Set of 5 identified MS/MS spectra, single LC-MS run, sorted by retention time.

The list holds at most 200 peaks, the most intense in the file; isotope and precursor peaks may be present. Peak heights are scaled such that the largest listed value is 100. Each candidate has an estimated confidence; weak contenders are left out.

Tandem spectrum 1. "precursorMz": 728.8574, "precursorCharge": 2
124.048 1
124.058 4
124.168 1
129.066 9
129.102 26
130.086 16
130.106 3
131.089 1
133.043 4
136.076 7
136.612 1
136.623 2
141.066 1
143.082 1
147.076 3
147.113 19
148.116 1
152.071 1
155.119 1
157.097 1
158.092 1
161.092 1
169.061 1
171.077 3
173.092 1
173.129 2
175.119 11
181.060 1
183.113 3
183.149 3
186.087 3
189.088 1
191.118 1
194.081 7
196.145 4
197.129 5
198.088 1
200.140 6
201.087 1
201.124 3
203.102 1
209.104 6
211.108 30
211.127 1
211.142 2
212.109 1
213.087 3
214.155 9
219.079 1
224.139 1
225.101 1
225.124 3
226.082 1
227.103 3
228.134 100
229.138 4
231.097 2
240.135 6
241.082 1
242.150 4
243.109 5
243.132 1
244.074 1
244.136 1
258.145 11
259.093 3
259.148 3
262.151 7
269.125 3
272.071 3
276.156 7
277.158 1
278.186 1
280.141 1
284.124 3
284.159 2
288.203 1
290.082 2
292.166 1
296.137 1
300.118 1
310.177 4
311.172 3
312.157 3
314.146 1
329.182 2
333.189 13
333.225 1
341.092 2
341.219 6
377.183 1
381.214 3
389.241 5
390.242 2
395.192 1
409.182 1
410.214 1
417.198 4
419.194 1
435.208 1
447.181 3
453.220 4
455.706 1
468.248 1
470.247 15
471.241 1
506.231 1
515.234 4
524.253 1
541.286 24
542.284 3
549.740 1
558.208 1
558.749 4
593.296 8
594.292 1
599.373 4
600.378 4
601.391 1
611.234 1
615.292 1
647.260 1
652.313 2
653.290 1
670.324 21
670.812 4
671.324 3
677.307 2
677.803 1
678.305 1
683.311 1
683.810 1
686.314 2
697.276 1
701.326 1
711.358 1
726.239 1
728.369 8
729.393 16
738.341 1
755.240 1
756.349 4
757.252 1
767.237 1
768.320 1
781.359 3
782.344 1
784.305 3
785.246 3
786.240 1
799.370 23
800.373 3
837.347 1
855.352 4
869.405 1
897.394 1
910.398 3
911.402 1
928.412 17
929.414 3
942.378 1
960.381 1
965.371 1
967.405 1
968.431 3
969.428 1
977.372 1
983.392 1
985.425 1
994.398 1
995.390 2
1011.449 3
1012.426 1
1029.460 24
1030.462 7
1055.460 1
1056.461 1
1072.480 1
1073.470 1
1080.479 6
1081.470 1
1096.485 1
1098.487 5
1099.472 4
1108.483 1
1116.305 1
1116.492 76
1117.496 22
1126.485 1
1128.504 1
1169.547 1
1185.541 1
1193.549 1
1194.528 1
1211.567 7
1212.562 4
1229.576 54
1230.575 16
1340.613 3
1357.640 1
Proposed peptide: VQISTEEEAHASR, 99%
Precursor mass error: +3.3 ppm
Annotation:
m/z 158.092: y1-NH3
m/z 161.092: int(ST-CO)
m/z 171.077: int(ST-H2O)
m/z 173.092: int(EA-CO)
m/z 173.129: int(IS-CO)
m/z 175.119: y1
m/z 183.113: int(IS-H2O)
m/z 189.088: int(ST)
m/z 200.140: a2
m/z 201.087: int(EA)
m/z 201.124: int(IS)
m/z 203.102: int(TE-CO)
m/z 209.104: int(AH)
m/z 211.108: b2-NH3
m/z 212.109: b2-NH3 isotope
m/z 213.087: int(TE-H2O)
m/z 214.155: int(QI-CO)
m/z 228.134: b2
m/z 229.138: b2 isotope
m/z 231.097: int(TE)
m/z 241.082: int(EE-H2O)
m/z 242.150: int(QI)
m/z 259.093: int(EE)
m/z 262.151: y2
m/z 280.141: int(AHA)
m/z 296.137: int(HAS)
m/z 311.172: int(QIS-H2O)
m/z 329.182: int(QIS)
m/z 333.189: y3
m/z 341.219: b3
m/z 409.182: int(EAHA)
m/z 453.220: y4-NH3
m/z 455.706: y8-H2O++
m/z 470.247: y4
m/z 506.231: y9-H2O++
m/z 515.234: y9++
m/z 524.253: y5-NH3
m/z 541.286: y5
m/z 549.740: y10-H2O++
m/z 558.749: y10++
m/z 615.292: y11++
m/z 652.313: y6-H2O
m/z 670.324: y6
m/z 670.812: y12-NH3++
m/z 671.324: y6 isotope
m/z 781.359: y7-H2O
m/z 782.344: y7-NH3
m/z 799.370: y7
m/z 800.373: y7 isotope
m/z 910.398: y8-H2O
m/z 911.402: y8-H2O isotope
m/z 928.412: y8
m/z 929.414: y8 isotope
m/z 1011.449: y9-H2O
m/z 1012.426: y9-NH3
m/z 1029.460: y9
m/z 1030.462: y9 isotope
m/z 1098.487: y10-H2O
m/z 1099.472: y10-NH3
m/z 1116.492: y10
m/z 1117.496: y10 isotope
m/z 1211.567: y11-H2O
m/z 1212.562: y11-H2O isotope
m/z 1229.576: y11
m/z 1230.575: y11 isotope
m/z 1340.613: y12-NH3
m/z 1357.640: y12
Looks chimeric with: ANGAEEKYPDAYK, charge 2, m/z 728.34; its peaks: y1 147.113, b2 186.087, b3 243.109, y2 310.177, b4 314.146, y3 381.214, y5 593.296

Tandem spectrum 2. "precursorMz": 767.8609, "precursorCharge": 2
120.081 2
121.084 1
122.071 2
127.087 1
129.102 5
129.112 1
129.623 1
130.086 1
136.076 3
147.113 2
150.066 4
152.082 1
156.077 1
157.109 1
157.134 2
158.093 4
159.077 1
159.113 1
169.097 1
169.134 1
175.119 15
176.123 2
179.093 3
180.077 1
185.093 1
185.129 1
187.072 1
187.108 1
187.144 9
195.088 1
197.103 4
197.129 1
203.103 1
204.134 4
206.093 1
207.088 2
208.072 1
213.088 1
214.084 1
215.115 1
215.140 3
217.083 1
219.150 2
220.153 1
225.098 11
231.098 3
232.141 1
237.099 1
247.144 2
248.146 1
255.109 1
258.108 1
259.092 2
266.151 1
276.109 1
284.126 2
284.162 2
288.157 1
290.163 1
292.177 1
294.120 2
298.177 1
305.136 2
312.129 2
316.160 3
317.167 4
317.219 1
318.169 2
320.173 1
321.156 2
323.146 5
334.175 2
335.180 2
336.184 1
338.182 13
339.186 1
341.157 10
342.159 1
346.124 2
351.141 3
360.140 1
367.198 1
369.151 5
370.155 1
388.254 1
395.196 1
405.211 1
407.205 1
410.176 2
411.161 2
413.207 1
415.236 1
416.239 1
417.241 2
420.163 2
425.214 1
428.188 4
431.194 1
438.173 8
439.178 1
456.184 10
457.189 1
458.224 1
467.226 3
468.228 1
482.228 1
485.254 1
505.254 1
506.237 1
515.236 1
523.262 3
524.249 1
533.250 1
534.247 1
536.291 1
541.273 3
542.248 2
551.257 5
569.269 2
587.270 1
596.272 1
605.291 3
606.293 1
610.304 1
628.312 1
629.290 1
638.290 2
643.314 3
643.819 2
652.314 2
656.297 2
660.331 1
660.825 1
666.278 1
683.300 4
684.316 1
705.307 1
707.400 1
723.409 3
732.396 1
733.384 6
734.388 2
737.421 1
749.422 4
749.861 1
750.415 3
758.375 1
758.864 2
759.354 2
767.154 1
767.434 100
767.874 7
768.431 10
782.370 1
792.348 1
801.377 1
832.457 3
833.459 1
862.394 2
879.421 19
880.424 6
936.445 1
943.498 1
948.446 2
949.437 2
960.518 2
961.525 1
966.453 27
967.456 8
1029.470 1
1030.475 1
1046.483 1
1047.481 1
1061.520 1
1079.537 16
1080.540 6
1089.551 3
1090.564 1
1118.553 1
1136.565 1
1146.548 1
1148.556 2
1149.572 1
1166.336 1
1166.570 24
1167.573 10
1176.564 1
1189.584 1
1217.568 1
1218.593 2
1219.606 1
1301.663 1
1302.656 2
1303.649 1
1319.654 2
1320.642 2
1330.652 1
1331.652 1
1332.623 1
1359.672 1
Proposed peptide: GSSHSISPVSEEYR, 99%
Precursor mass error: +0.8 ppm
Annotation:
m/z 129.112: imm. R
m/z 136.076: imm. Y
m/z 157.109: y1-H2O
m/z 158.093: y1-NH3
m/z 159.113: int(VS-CO)
m/z 169.097: int(VS-H2O)
m/z 169.134: int(PV-CO)
m/z 175.119: y1
m/z 176.123: y1 isotope
m/z 185.093: int(SP)
m/z 187.108: int(VS)
m/z 197.103: int(SH-CO)
m/z 197.129: int(PV)
m/z 207.088: int(SH-H2O)
m/z 214.084: b3-H2O
m/z 217.083: int(SE)
m/z 225.098: int(SH)
m/z 231.098: int(EE-CO)
m/z 259.092: int(EE)
m/z 266.151: int(SPV-H2O)
m/z 284.162: int(SPV)
m/z 288.157: int(SIS)
m/z 294.120: int(SSH-H2O)
m/z 298.177: int(ISP)
m/z 312.129: int(SSH)
m/z 320.173: y2-H2O
m/z 321.156: y2-NH3
m/z 338.182: y2
m/z 339.186: y2 isotope
m/z 341.157: a4
m/z 342.159: a4 isotope
m/z 346.124: int(SEE)
m/z 351.141: b4-H2O
m/z 369.151: b4
m/z 370.155: b4 isotope
m/z 413.207: int(PVSE)
m/z 425.214: int(SHSI)
m/z 428.188: a5
m/z 438.173: b5-H2O
m/z 439.178: b5-H2O isotope
m/z 456.184: b5
m/z 457.189: b5 isotope
m/z 467.226: y3
m/z 468.228: y3 isotope
m/z 541.273: a6
m/z 542.248: int(PVSEE)
m/z 551.257: b6-H2O
m/z 569.269: b6
m/z 596.272: y4
m/z 638.290: b7-H2O
m/z 643.314: y11-H2O++
m/z 643.819: y11-H2O++ isotope
m/z 652.314: y11++
m/z 656.297: b7
m/z 666.278: y5-NH3
m/z 683.300: y5
m/z 705.307: int(PVSEEY)
m/z 759.354: precursor-NH3++
m/z 782.370: y6
m/z 862.394: y7-NH3
m/z 879.421: y7
m/z 880.424: y7 isotope
m/z 948.446: y8-H2O
m/z 966.453: y8
m/z 967.456: y8 isotope
m/z 1061.520: y9-H2O
m/z 1079.537: y9
m/z 1080.540: y9 isotope
m/z 1148.556: y10-H2O
m/z 1166.570: y10
m/z 1167.573: y10 isotope

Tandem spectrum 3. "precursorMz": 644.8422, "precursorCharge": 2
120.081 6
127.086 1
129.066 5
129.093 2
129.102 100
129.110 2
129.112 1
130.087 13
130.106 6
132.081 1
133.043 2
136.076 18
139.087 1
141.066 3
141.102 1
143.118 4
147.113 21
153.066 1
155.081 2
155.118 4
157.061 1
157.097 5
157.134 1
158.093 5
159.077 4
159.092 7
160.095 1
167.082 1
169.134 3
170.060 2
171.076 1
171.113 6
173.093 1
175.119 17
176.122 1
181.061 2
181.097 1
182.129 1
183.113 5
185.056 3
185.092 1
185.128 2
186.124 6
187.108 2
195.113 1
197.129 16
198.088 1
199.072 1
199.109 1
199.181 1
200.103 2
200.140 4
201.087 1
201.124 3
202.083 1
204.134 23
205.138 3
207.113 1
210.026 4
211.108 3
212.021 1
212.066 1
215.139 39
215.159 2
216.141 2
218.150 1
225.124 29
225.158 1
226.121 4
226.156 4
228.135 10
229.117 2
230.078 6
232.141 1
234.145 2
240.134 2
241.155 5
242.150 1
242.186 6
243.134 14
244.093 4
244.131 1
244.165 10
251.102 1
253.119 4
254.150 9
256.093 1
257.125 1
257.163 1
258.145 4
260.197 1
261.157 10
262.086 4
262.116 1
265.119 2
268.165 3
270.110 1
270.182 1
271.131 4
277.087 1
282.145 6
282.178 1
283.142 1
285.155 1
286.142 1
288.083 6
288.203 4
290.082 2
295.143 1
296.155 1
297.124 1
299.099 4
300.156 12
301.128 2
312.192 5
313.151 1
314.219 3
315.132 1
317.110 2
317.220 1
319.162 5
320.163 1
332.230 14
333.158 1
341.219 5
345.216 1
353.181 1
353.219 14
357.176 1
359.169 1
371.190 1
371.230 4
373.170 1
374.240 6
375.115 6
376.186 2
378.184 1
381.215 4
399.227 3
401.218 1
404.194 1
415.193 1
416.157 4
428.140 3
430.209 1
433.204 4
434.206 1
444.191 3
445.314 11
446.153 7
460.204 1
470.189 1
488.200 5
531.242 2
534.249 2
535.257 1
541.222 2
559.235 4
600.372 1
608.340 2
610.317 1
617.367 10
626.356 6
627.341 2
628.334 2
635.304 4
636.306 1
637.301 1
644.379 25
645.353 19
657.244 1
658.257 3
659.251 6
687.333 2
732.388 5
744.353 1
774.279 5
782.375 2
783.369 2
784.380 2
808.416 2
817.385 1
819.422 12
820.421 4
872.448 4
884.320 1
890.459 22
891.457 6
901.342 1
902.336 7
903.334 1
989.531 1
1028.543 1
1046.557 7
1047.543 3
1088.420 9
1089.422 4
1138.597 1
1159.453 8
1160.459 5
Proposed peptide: ELGVASDGDLKGK, 99%
Precursor mass error: +2.2 ppm
Annotation:
m/z 129.102: y1-H2O
m/z 130.087: y1-NH3
m/z 147.113: y1
m/z 186.124: y2-H2O
m/z 187.108: y2-NH3
m/z 204.134: y2
m/z 205.138: y2 isotope
m/z 215.139: a2
m/z 216.141: a2 isotope
m/z 225.124: b2-H2O
m/z 228.135: int(GVA)
m/z 240.134: int(VAS-H2O)
m/z 243.134: b2
m/z 258.145: int(VAS)
m/z 270.182: int(LGV)
m/z 282.145: b3-H2O
m/z 286.142: int(GDL)
m/z 288.083: int(DGD)
m/z 300.156: b3
m/z 314.219: y3-H2O
m/z 332.230: y3
m/z 341.219: int(LGVA)
m/z 371.230: a4
m/z 373.170: int(VASD)
m/z 375.115: int(SDGD)
m/z 381.215: b4-H2O
m/z 399.227: b4
m/z 445.314: y4
m/z 617.367: y6
m/z 732.388: y7
m/z 819.422: y8
m/z 820.421: y8 isotope
m/z 872.448: y9-H2O
m/z 890.459: y9
m/z 891.457: y9 isotope
m/z 989.531: y10
m/z 1028.543: y11-H2O
m/z 1046.557: y11

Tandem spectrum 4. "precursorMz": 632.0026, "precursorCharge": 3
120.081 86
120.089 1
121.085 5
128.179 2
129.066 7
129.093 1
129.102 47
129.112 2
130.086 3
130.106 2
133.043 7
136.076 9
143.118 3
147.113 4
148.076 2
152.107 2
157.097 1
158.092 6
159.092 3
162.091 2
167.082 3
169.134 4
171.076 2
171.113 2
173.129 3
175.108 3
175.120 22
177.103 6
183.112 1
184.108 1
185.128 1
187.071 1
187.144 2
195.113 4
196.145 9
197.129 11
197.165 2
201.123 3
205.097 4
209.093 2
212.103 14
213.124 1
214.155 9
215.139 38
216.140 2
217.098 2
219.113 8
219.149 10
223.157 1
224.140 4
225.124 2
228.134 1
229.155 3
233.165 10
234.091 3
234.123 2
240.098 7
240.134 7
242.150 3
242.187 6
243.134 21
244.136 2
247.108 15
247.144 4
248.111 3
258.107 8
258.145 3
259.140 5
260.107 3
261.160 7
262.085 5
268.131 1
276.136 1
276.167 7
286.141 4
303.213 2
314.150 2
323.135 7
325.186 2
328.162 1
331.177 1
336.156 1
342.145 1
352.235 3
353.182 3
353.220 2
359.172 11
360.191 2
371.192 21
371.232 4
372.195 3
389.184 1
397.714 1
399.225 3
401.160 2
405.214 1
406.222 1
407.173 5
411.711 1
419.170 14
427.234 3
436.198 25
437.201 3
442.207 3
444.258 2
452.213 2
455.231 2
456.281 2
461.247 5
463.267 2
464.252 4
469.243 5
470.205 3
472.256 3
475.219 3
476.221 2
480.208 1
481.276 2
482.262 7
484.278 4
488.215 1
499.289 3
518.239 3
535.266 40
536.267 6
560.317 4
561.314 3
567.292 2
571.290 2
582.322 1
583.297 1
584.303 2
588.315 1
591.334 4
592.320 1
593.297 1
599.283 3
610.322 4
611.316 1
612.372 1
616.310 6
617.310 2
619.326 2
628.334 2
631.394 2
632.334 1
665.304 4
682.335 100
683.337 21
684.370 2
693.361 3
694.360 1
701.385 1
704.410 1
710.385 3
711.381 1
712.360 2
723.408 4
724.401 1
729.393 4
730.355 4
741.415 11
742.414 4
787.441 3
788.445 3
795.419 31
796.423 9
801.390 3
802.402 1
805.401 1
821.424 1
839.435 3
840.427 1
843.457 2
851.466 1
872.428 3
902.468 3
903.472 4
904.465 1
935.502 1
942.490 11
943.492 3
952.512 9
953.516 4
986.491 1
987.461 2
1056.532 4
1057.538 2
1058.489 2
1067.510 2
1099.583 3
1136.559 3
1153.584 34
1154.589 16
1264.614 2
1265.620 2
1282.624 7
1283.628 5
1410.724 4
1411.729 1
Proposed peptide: LEQIKEPNFLFVC(+57.02)TR, 99%
Precursor mass error: +2.2 ppm
Annotation:
m/z 120.081: imm. F
m/z 121.085: imm. F isotope
m/z 129.112: imm. R
m/z 133.043: imm. C(cam)
m/z 158.092: y1-NH3
m/z 175.120: y1
m/z 184.108: int(PN-CO)
m/z 212.103: int(PN)
m/z 214.155: int(QI-CO)
m/z 215.139: a2
m/z 216.140: a2 isotope
m/z 219.149: int(FV-CO)
m/z 225.124: b2-H2O
m/z 233.165: int(FL-CO)
m/z 234.091: int(C(+57.02)T-CO)
m/z 240.098: int(EQ-H2O)
m/z 240.134: int(KE-H2O)
m/z 242.150: int(QI)
m/z 242.187: int(IK)
m/z 243.134: b2
m/z 244.136: b2 isotope
m/z 247.144: int(FV)
m/z 258.107: int(EQ)
m/z 258.145: int(KE)
m/z 259.140: y2-NH3
m/z 260.107: int(VC(+57.02))
m/z 261.160: int(FL)
m/z 262.085: int(C(+57.02)T)
m/z 276.167: y2
m/z 353.182: b3-H2O
m/z 353.220: int(IKE-H2O)
m/z 359.172: int(PNF)
m/z 371.192: b3
m/z 371.232: int(IKE)
m/z 372.195: b3 isotope
m/z 407.173: int(FVC(+57.02))
m/z 419.170: y3-NH3
m/z 436.198: y3
m/z 437.201: y3 isotope
m/z 456.281: a4
m/z 469.243: int(KEPN)
m/z 472.256: int(PNFL)
m/z 484.278: b4
m/z 488.215: int(EPNF)
m/z 499.289: int(EQIK)
m/z 518.239: y4-NH3
m/z 535.266: y4
m/z 536.267: y4 isotope
m/z 612.372: b5
m/z 619.326: int(PNFLF)
m/z 665.304: y5-NH3
m/z 682.335: y5
m/z 683.337: y5 isotope
m/z 723.408: b6-H2O
m/z 741.415: b6
m/z 742.414: b6 isotope
m/z 795.419: y6
m/z 796.423: y6 isotope
m/z 942.490: y7
m/z 943.492: y7 isotope
m/z 952.512: b8
m/z 953.516: b8 isotope
m/z 1056.532: y8
m/z 1057.538: y8 isotope
m/z 1099.583: b9
m/z 1136.559: y9-NH3
m/z 1153.584: y9
m/z 1154.589: y9 isotope
m/z 1264.614: y10-H2O
m/z 1265.620: y10-H2O isotope
m/z 1282.624: y10
m/z 1283.628: y10 isotope
m/z 1410.724: y11
m/z 1411.729: y11 isotope

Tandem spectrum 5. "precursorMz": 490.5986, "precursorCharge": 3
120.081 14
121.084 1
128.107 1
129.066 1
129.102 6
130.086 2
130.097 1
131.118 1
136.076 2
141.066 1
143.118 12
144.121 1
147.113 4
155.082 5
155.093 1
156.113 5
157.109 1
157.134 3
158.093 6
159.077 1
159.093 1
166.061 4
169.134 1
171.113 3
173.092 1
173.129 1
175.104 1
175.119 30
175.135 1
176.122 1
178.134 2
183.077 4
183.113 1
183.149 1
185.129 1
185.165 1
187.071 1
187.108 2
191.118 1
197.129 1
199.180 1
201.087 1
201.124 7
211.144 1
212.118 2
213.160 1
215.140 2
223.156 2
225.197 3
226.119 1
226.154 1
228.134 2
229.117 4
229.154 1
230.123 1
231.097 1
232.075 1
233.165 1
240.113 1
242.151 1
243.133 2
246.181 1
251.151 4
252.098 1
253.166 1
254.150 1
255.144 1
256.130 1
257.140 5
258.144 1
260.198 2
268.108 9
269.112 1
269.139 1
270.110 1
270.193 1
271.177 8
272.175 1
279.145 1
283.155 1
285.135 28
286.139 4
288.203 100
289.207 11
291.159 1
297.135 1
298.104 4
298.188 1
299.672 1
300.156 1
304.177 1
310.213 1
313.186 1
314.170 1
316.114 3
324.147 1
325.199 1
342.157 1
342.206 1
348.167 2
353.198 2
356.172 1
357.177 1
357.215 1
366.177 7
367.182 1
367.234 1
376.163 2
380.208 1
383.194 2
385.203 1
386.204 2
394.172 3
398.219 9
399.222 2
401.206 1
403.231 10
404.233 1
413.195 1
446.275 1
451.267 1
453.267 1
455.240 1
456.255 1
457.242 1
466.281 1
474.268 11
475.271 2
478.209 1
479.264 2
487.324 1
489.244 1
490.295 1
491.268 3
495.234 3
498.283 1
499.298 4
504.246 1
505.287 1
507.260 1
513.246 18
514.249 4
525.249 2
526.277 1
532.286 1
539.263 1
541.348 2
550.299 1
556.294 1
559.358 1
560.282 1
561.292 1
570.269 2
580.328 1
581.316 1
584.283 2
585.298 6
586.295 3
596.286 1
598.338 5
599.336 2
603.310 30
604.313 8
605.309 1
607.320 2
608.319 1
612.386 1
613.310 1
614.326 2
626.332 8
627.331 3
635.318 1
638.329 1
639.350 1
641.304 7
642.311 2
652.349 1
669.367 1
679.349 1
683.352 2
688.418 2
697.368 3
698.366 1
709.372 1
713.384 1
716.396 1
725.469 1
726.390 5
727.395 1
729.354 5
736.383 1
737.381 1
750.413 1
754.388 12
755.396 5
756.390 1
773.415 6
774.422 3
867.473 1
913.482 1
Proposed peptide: FHLDLAGIEADIR, 99%
Precursor mass error: +4.4 ppm
Annotation:
m/z 120.081: imm. F
m/z 121.084: imm. F isotope
m/z 129.066: int(AG)
m/z 143.118: int(GI-CO)
m/z 144.121: int(GI-CO) isotope
m/z 157.109: y1-H2O
m/z 157.134: int(LA-CO)
m/z 158.093: y1-NH3
m/z 159.077: int(AD-CO)
m/z 171.113: int(GI)
m/z 173.092: int(EA-CO)
m/z 175.119: y1
m/z 176.122: y1 isotope
m/z 183.077: int(EA-H2O)
m/z 185.129: int(LA)
m/z 187.071: int(AD)
m/z 201.087: int(EA)
m/z 201.124: int(LD-CO)
m/z 215.140: int(IE-CO)
m/z 223.156: int(HL-CO)
m/z 229.117: int(LD)
m/z 230.123: int(LD) isotope
m/z 242.151: int(LAG)
m/z 243.133: int(IE)
m/z 251.151: int(HL)
m/z 257.140: a2
m/z 258.144: a2 isotope
m/z 270.193: y2-H2O
m/z 271.177: y2-NH3
m/z 285.135: b2
m/z 286.139: b2 isotope
m/z 288.203: y2
m/z 289.207: y2 isotope
m/z 298.104: int(EAD-H2O)
m/z 300.156: int(DLA)
m/z 314.170: int(IEA)
m/z 316.114: int(EAD)
m/z 342.206: int(LDL)
m/z 357.177: int(DLAG)
m/z 366.177: int(HLD)
m/z 367.182: int(HLD) isotope
m/z 380.208: b3-H2O
m/z 386.204: y3-NH3
m/z 398.219: b3
m/z 399.222: b3 isotope
m/z 403.231: y3
m/z 404.233: y3 isotope
m/z 456.255: y4-H2O
m/z 457.242: y4-NH3
m/z 474.268: y4
m/z 475.271: y4 isotope
m/z 479.264: int(HLDL)
m/z 495.234: b4-H2O
m/z 513.246: b4
m/z 514.249: b4 isotope
m/z 585.298: y5-H2O
m/z 598.338: a5
m/z 599.336: a5 isotope
m/z 603.310: y5
m/z 604.313: y5 isotope
m/z 626.332: b5
m/z 627.331: b5 isotope
m/z 697.368: b6
m/z 698.366: b6 isotope
m/z 716.396: y6
m/z 726.390: a7
m/z 727.395: a7 isotope
m/z 736.383: b7-H2O
m/z 737.381: b7-H2O isotope
m/z 754.388: b7
m/z 755.396: b7 isotope
m/z 773.415: y7
m/z 774.422: y7 isotope
m/z 867.473: b8

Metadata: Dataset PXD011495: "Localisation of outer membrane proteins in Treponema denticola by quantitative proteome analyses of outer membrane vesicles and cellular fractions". The sample was taken from Treponema denticola ATCC 35405. The sample: strain: ATCC 35405. enzyme=trypsin. Acquisition details: instrument Q Exactive, fragmentation HCD.